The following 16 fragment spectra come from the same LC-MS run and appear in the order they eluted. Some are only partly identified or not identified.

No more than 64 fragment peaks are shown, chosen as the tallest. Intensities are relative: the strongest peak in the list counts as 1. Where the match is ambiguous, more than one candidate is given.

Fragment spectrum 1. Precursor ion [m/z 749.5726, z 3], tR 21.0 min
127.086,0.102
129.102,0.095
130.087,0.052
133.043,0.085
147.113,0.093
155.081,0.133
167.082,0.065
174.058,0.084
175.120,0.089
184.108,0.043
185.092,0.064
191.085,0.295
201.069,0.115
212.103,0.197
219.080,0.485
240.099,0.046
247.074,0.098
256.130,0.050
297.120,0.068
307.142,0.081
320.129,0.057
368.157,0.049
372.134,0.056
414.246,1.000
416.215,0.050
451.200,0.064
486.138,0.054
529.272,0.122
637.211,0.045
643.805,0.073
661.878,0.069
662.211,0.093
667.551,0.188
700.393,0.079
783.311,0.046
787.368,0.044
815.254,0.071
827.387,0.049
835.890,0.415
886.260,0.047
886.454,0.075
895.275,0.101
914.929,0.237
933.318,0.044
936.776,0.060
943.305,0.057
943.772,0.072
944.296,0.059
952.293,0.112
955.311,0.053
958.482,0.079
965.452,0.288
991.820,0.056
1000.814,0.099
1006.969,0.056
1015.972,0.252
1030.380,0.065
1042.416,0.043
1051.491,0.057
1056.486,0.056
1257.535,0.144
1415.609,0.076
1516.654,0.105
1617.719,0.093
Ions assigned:
147.11 y1 +K
307.14 y2 +C(cam)
451.20 y4 +GS
783.31 y7 +TC(cam)A
1030.38 y9 +SC(cam)
815.25 y15(2+)
895.28 y16(2+) +C(cam)
952.29 y17(2+) +N
1000.81 y18(2+) +P
667.55 y18(3+)
247.07 b2 +MD
129.10 y1-H2O
130.09 y1-NH3
886.26 y16-H2O(2+)
943.77 y17-NH3(2+)
991.82 y18-H2O(2+)
219.08 a2
372.13 int(PNC(cam))
133.04 Imm-C(cam)
Best candidate: MDPNC(cam)SC(cam)AAGDSC(cam)TC(cam)AGSC(cam)K + a calcium ion in place of two protons (+37.947 Da) (site open)
How sure: low, 40%
Also possible: none close

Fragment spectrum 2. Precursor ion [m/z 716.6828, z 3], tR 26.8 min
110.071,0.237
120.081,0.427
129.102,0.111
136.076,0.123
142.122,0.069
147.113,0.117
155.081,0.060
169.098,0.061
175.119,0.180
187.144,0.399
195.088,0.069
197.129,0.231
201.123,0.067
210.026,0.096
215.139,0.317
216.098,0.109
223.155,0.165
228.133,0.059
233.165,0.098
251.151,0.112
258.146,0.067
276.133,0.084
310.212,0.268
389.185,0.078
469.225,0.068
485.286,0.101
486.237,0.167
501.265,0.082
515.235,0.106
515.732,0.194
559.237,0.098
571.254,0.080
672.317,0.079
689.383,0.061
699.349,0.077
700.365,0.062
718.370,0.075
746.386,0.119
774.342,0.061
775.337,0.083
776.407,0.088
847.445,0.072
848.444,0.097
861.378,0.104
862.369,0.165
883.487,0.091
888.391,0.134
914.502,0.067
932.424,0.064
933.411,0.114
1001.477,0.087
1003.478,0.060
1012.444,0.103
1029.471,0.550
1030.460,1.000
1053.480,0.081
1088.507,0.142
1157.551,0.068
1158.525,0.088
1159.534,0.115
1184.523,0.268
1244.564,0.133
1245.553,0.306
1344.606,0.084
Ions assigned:
175.12 y1 +R
486.24 y4 +HSS
775.34 y7 +SSN(deam)
862.37 y8 +S
933.41 y9 +A
1030.46 y10 +P
515.73 y10(2+)
1158.53 y11 +Q
1245.55 y12 +S
1344.61 y13 +V
215.14 b2 +LT
469.23 y4-NH3
1012.44 y10-H2O
571.25 y11-NH3(2+)
197.13 b2-H2O
310.21 b3-H2O
187.14 a2
169.10 int(PA)
216.10 int(SQ)
258.15 int(SAV)
110.07 Imm-H
120.08 Imm-F
1159.53 y11 M+1
Best candidate: LTIFGNSAVSQPASSSN(deam)HSSR
How sure: moderate, 75%
Also possible: LTIFGN(deam)SAVSQPASSSNHSSR (very low, 20%)
Protein's organism: Homo sapiens

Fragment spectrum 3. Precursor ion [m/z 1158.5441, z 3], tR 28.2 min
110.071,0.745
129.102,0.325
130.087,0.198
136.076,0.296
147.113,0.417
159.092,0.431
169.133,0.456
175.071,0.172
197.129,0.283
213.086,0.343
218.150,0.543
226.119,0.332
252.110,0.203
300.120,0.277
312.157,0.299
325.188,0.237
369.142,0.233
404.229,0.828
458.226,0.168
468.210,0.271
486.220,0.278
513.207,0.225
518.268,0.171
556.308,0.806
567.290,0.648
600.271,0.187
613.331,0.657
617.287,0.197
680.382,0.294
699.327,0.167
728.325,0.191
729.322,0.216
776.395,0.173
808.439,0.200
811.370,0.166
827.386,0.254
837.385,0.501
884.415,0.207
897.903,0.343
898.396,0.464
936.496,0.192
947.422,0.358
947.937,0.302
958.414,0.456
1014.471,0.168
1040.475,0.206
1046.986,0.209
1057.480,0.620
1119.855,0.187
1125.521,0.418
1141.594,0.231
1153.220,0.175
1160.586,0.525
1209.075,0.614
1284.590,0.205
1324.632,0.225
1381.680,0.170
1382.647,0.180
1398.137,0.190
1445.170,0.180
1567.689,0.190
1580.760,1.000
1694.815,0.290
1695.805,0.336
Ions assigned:
147.11 y1 +K
218.15 y2 +A
404.23 y3 +W
567.29 y4 +Y
680.38 y5 +L
808.44 y6 +Q
936.50 y7 +Q
1382.65 y11
1580.76 y13 +PT
1694.82 y14 +N
1046.99 y18(2+)
1209.08 y21(2+) +PQV
1445.17 y25(2+)
1125.52 y30(3+)
197.13 b2 +VP
312.16 b3 +N(deam)
486.22 b5 +SS
699.33 b7 +VN
827.39 b8 +Q
1057.48 b10 +TE
1381.68 b13 +PQV
947.42 b18(2+)
129.10 y1-H2O
130.09 y1-NH3
468.21 b5-H2O
169.13 a2
458.23 a5
175.07 int(SS)
213.09 int(PN(deam))
226.12 int(PQ)
252.11 int(HN)
300.12 int(PN(deam)S)
325.19 int(PQV)
110.07 Imm-H
136.08 Imm-Y
159.09 Imm-W
1695.81 y14 M+1
Best candidate: VPN(deam)SSVNQTEPQVSSSHNPTSTEEQQLYWAK
How sure: very high, 98%
Also possible: none close
Bond coverage: 19 of 30
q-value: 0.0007
Protein's organism: Homo sapiens

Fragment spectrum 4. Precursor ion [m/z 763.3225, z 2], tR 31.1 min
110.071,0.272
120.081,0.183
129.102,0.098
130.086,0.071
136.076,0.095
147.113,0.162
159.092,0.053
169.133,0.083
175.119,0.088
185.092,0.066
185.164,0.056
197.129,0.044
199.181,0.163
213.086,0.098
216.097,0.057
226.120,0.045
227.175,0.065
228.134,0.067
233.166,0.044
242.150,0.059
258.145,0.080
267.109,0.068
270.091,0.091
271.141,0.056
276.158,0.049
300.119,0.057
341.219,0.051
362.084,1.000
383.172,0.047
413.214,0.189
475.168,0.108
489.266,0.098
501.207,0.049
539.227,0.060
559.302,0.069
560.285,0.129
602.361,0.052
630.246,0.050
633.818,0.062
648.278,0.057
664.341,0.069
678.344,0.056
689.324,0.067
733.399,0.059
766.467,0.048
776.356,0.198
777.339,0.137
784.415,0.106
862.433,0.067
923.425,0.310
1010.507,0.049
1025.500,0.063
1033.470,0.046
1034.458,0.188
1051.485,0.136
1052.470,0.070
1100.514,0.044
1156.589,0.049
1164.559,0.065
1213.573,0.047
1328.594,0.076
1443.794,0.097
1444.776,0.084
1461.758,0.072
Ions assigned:
147.11 y1 +K
276.16 y2 +E
413.21 y3 +H
560.29 y4 +F
689.32 y5 +E
776.36 y6 +S
923.43 y7 +F
1051.49 y8 +Q
1164.56 y9 +L
362.08 b3 +C(pyrocam)AM(ox)
475.17 b4 +L
129.10 y1-H2O
130.09 y1-NH3
258.15 y2-H2O
1033.47 y8-H2O
1034.46 y8-NH3
539.23 b5-CH4SO
242.15 int(LQ)
267.11 int(HE)
501.21 int(SEFH)
110.07 Imm-H
120.08 Imm-F
Best candidate: C(pyrocam)AM(ox)LQFSEFHEK
How sure: moderate, 75%
Also possible: none close

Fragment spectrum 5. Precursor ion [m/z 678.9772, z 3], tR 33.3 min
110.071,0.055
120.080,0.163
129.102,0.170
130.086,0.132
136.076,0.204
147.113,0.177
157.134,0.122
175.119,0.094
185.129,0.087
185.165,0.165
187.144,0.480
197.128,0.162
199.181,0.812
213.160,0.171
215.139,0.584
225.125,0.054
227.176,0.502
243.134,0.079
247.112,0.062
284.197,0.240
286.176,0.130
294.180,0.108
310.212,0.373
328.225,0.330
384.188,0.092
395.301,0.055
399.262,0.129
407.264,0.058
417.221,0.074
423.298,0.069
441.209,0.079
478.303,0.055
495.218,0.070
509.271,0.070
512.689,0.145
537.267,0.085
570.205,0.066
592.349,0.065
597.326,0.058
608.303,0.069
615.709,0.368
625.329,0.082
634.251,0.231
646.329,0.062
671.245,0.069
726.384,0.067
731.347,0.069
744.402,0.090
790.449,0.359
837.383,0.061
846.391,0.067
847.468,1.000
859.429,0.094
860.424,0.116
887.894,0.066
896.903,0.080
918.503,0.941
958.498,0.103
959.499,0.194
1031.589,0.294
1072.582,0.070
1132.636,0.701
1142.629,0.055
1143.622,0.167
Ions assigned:
147.11 y1 +K
597.33 y5
896.90 y15(2+)
243.13 b2 +EL
129.10 y1-H2O
130.09 y1-NH3
887.89 y15-H2O(2+)
225.13 b2-H2O
215.14 a2
136.08 Imm-Y
Best candidate: ELTTEIDNNIEQISSYK + a calcium ion in place of two protons (+37.947 Da) (site open)
How sure: low, 40%
Also possible: none close

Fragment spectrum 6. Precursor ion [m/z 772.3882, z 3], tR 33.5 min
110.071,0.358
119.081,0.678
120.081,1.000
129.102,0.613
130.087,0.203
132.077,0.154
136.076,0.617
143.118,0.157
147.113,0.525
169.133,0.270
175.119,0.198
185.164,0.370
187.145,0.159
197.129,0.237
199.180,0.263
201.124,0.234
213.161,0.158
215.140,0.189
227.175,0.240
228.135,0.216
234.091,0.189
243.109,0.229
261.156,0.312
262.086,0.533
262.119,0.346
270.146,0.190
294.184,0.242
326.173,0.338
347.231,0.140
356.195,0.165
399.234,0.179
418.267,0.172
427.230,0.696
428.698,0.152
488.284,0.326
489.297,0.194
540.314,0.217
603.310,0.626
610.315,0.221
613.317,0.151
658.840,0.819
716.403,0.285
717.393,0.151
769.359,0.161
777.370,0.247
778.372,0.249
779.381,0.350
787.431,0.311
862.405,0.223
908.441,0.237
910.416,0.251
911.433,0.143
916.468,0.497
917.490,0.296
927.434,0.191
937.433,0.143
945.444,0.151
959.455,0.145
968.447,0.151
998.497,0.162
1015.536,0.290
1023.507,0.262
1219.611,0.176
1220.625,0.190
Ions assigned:
147.11 y1 +K
261.16 y2 +N
488.28 y4 +NL
603.31 y5 +N(deam)
787.43 y7 +AL
916.47 y8 +E
1015.54 y9 +V
262.09 b2 +TC(cam)
945.44 b9
129.10 y1-H2O
130.09 y1-NH3
769.36 b7-H2O
927.43 b9-H2O
234.09 a2
326.17 int(PVE)
356.20 int(INQ)
427.23 int(AINQ)
613.32 int(PVESLS)
Best candidate: TC(cam)PVESLSAINQVEALN(deam)NLNK
How sure: high, 95%
Also possible: none close
Bond coverage: 9 of 20
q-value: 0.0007
Protein's organism: Homo sapiens

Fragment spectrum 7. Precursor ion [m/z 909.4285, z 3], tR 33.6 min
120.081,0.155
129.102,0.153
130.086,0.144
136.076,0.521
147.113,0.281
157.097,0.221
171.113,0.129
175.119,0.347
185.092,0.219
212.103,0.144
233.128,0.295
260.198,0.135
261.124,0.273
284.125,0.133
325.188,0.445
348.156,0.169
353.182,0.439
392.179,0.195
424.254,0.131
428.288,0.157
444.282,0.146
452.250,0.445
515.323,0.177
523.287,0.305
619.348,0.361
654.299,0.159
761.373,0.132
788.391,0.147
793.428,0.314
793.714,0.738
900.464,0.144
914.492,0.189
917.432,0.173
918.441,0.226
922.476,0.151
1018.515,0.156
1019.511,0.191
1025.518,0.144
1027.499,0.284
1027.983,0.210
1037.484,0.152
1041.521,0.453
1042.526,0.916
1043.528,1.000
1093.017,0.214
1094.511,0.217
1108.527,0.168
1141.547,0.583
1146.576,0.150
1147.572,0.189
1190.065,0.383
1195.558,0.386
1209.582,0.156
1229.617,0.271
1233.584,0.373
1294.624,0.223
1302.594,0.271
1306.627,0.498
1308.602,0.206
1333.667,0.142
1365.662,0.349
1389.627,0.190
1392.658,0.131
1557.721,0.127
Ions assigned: -
Best candidate: no reliable match

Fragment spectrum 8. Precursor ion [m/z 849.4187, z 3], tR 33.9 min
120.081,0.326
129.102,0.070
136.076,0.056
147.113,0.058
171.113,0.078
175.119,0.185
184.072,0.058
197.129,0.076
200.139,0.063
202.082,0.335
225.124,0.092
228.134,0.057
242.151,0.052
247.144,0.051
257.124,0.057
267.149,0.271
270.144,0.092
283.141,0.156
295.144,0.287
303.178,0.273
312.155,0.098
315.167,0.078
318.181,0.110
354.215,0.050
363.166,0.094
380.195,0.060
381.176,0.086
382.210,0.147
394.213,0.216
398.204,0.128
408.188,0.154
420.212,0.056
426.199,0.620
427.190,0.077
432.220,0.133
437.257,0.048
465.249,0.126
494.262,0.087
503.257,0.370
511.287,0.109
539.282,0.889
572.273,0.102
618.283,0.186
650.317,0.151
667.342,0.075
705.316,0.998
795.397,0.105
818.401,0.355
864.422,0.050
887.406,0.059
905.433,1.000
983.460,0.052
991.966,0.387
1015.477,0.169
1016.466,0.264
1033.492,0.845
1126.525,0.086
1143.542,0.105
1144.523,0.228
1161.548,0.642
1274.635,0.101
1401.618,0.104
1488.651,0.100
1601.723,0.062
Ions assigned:
147.11 y1 +K
420.21 y4 +TGD
267.15 y5(2+) +L
1401.62 y14
1488.65 y15 +S
1601.72 y16 +I
991.97 y20(2+)
295.14 b2 +FF
394.21 b3 +V
465.25 b4 +A
129.10 y1-H2O
983.46 y20-NH3(2+)
437.26 a4
120.08 Imm-F
Best candidate: FFVAVPGQVISPQSSSSGTDLTGDK, carrying a sodium ion in place of a proton (+21.982 Da) at an undetermined site
How sure: low, 40%
Also possible: none close

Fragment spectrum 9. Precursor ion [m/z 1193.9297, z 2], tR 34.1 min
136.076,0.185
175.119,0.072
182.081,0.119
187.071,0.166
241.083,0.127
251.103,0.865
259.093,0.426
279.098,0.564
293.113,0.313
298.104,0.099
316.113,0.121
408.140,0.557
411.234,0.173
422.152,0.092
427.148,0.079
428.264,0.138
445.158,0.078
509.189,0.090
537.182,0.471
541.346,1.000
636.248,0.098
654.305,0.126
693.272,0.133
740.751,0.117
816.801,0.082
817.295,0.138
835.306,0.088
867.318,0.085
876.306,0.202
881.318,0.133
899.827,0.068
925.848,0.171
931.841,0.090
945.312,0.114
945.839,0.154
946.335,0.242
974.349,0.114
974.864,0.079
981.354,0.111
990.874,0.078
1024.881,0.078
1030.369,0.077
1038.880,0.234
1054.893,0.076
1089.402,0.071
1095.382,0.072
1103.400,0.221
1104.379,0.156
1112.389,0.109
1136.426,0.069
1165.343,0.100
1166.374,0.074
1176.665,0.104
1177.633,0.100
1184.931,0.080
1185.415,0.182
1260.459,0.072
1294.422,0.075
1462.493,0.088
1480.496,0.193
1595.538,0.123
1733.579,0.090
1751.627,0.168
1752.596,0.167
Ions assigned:
182.08 y1 +Y
279.10 b2 +DY
408.14 b3 +E
537.18 b4 +E
636.25 b5 +V
693.27 b6 +G
945.31 b8 +VD(ca)
1260.46 b11 +SVE
293.11 y2-H2O
422.15 y3-H2O
251.10 a2
509.19 a4
1184.93 precursor-H2O(2+)
1185.42 precursor-NH3(2+)
298.10 int(EGE-H2O)
316.11 int(EGE)
445.16 int(EGEE)
136.08 Imm-Y
Best candidate: DYEEVGVDSVEGEGEEEGEEY + a calcium ion in place of two protons (+37.947 Da) (site open)
How sure: low, 40%
Also possible: none close

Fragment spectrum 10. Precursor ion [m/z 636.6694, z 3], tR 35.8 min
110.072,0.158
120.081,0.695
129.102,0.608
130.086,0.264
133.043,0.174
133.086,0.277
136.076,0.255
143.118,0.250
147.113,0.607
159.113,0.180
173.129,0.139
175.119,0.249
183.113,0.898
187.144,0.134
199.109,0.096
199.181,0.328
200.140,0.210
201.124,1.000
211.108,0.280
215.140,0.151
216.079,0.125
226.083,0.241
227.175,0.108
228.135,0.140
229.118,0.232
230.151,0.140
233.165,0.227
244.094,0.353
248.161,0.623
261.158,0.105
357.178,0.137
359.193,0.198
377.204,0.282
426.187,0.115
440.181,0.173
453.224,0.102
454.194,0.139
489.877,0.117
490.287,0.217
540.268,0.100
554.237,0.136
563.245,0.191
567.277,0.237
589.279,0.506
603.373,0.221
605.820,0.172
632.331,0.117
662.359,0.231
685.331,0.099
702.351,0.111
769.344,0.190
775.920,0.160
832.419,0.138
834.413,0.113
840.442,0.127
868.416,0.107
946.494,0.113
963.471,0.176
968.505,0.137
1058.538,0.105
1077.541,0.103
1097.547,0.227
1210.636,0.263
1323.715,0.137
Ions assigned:
147.11 y1 +K
248.16 y2 +T
377.20 y3 +E
490.29 y4 +L
603.37 y5 +L
1097.55 y9
1210.64 y10 +L
605.82 y10(2+)
1323.72 y11 +I
662.36 y11(2+)
775.92 y13(2+) +NL
840.44 y14(2+) +E
229.12 b2 +EV
129.10 y1-H2O
130.09 y1-NH3
230.15 y2-H2O
359.19 y3-H2O
540.27 y9-H2O(2+)
211.11 b2-H2O
454.19 b4-H2O
567.28 b5-H2O
201.12 a2
357.18 int(ENL)
Best candidate: EVENLILENTQLLETK with a sodium ion in place of a proton (+21.982 Da) (unlocalised)
How sure: high, 90%
Also possible: none close
Protein's organism: Homo sapiens

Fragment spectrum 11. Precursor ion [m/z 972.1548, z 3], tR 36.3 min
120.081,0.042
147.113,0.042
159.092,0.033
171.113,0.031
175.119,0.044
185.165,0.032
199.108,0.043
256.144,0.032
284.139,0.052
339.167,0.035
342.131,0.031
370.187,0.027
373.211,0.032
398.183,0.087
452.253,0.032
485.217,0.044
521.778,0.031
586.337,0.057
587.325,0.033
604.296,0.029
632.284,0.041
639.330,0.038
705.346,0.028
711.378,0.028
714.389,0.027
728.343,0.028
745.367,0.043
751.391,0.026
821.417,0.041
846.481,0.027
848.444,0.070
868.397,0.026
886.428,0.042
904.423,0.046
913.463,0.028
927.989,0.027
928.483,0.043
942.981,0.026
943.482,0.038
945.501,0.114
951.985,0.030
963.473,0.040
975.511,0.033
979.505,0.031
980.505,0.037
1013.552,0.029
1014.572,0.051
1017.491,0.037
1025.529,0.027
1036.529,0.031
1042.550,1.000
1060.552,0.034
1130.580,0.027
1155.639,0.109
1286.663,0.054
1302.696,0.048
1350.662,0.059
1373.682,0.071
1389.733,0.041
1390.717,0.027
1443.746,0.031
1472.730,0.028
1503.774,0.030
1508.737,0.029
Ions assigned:
175.12 y1 +R
711.38 y5
1350.66 y11
1508.74 y13 +AS
979.51 b10
1036.53 b11 +G
846.48 y7-CH4SO
1286.66 y11-CH4SO
185.17 a2
980.51 b10 M+1
Best candidate: VLN(deam)GEAPPSLGPSSVASPEDVQALM(ox)YLR
How sure: low, 45%
Also possible: none close

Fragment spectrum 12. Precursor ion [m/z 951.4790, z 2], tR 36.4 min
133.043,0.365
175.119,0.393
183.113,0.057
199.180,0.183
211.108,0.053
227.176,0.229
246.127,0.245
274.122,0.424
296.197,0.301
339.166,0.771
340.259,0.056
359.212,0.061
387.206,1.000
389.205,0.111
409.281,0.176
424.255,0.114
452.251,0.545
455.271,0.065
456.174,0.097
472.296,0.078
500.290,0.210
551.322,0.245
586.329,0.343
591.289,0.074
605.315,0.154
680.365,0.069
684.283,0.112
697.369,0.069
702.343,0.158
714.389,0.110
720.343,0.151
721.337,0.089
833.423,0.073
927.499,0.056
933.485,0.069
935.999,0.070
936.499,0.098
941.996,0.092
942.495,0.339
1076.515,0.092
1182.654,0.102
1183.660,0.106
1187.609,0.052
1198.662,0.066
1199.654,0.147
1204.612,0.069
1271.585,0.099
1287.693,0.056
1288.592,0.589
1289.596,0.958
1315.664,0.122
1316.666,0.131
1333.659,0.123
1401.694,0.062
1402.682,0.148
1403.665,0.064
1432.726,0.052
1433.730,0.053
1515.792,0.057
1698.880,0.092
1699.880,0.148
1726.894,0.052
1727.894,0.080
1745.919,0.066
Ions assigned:
605.32 y5
720.34 y6 +D
833.42 y7 +L
1076.52 y9 +NE
1288.59 y11 +PD
227.18 b2 +LL
387.21 b3 +C(cam)
500.29 b4 +L
199.18 a2
359.21 a3
472.30 a4
456.17 int(PDNE)
684.28 int(PDNELD)
133.04 Imm-C(cam)
1289.60 y11 M+1
Best candidate: LLC(cam)LLPDNELDSLEEK selected as M+1
How sure: high, 85%
Also possible: none close
Bond coverage: 8 of 15
Protein's organism: Homo sapiens

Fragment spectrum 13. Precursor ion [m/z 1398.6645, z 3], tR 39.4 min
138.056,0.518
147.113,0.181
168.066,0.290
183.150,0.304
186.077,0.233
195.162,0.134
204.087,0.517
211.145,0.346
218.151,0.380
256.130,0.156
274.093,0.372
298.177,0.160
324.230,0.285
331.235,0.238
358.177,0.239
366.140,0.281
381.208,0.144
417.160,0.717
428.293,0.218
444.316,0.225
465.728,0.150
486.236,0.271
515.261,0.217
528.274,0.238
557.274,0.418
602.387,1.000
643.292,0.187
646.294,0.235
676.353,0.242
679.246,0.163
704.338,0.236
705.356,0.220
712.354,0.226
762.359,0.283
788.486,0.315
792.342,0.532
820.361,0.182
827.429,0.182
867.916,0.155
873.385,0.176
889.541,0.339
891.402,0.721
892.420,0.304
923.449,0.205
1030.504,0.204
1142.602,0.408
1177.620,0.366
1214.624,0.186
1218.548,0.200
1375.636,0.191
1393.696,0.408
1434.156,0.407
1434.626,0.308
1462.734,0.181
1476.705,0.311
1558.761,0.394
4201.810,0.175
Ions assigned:
147.11 y1 +K
218.15 y2 +A
331.24 y3 +L
444.32 y4 +L
602.39 y6 +GT
788.49 y8 +SV
889.54 y9 +T
1177.62 y11 +C(cam)Q
1393.70 y13 +SE
792.34 b8
891.40 b9 +V
1214.62 b12 +PLL
873.39 b9-H2O
298.18 int(PLS)
324.23 int(PLL)
643.29 int(PLSTEN(deam))
Best candidate: AIASC(cam)AAM(ox)VPLLLPLSTEN(deam)GEEEEEQSEC(cam)QTSVGTLLAK selected as M+1
How sure: high, 85%
Also possible: none close
Bond coverage: 12 of 38
Protein's organism: Homo sapiens

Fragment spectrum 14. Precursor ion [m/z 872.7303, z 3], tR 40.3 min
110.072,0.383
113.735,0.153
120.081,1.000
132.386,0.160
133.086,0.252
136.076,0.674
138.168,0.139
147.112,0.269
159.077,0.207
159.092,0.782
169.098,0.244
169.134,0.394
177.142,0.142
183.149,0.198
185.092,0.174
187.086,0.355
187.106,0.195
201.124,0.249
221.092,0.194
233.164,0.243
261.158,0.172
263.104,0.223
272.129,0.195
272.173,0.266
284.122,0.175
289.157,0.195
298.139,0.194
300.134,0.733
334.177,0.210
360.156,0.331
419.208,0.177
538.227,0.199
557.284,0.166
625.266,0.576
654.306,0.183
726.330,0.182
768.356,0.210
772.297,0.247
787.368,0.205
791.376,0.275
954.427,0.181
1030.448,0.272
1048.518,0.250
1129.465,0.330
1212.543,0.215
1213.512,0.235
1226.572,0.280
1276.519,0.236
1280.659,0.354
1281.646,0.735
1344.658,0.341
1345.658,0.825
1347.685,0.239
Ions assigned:
147.11 y1 +K
538.23 y5
625.27 y6 +S
772.30 y7 +M(ox)
1129.47 y10 +DLE
1276.52 y11 +F
221.09 b2 +YG
334.18 b3 +L
768.36 b7
1030.45 b9 +FD
1226.57 b11 +PV
360.16 int(PFD)
120.08 Imm-F
136.08 Imm-Y
Best candidate: YGLYSSPFDPVLFDLEM(ox)SGSSC(cam)K selected as M+1
How sure: very high, 99%
Also possible: none close
Bond coverage: 11 of 22
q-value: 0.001
Protein's organism: Homo sapiens

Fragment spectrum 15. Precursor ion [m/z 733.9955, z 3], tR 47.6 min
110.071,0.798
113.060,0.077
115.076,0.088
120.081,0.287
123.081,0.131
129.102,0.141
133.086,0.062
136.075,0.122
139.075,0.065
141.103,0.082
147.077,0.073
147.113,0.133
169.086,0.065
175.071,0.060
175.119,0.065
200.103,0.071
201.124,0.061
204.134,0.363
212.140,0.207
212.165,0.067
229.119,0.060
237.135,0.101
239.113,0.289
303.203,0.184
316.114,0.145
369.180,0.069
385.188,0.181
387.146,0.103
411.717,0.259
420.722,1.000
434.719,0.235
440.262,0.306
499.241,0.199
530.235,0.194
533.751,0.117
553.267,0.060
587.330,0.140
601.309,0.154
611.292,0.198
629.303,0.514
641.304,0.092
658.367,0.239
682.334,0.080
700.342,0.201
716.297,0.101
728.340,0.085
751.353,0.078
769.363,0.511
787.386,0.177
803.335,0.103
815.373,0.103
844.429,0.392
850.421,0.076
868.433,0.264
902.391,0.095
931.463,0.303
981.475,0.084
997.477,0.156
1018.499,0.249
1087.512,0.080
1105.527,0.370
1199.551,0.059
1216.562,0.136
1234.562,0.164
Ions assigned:
175.12 y1 +R
844.43 y7
931.46 y8 +S
1018.50 y9 +S
1105.53 y10 +S
553.27 y10(2+)
1234.56 y11 +Q(deam)
1087.51 y10-H2O
1216.56 y11-H2O
110.07 Imm-H
Best candidate: SHEEIEPGSQ(deam)SSSGSLPWER
How sure: moderate, 65%
Also possible: none close

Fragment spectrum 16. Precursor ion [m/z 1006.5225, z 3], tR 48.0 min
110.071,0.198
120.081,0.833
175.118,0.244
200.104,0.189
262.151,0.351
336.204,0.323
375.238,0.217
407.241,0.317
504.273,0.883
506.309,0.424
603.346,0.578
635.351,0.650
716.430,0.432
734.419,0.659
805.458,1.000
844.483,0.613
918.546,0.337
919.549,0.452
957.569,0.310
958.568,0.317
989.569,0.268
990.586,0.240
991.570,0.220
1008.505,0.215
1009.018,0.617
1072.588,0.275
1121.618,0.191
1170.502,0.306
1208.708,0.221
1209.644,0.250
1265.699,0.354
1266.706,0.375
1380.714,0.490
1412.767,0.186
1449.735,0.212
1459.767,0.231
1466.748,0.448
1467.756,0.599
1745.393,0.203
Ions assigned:
175.12 y1 +R
262.15 y2 +S
375.24 y3 +I
504.27 y4 +E
603.35 y5 +V
716.43 y6 +L
844.48 y7 +Q
957.57 y8 +L
1466.75 y13
1459.77 y27(2+)
336.20 b3 +VVH
407.24 b4 +A
506.31 b5 +V
635.35 b6 +E
734.42 b7 +V
805.46 b8 +A
918.55 b9 +L
989.57 b10 +A
1449.74 y13-NH3
110.07 Imm-H
120.08 Imm-F
958.57 y8 M+1
1467.76 y13 M+1
Best candidate: VVHAVEVALATFNAESN(deam)GSYLQLVEISR
How sure: high, 95%
Also possible: none close
Bond coverage: 18 of 27
Protein's organism: Bos taurus

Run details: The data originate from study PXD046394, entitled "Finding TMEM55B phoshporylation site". The analysed material came from Homo sapiens. Recorded for this sample: strain: U2OS; material: cells; genotype: TMEM55B wild type-GFP expression (adenovirus); extract: GFP pull-down, gel band, chymotrypsin digest. Acquisition: HCD on Orbitrap Fusion Lumos.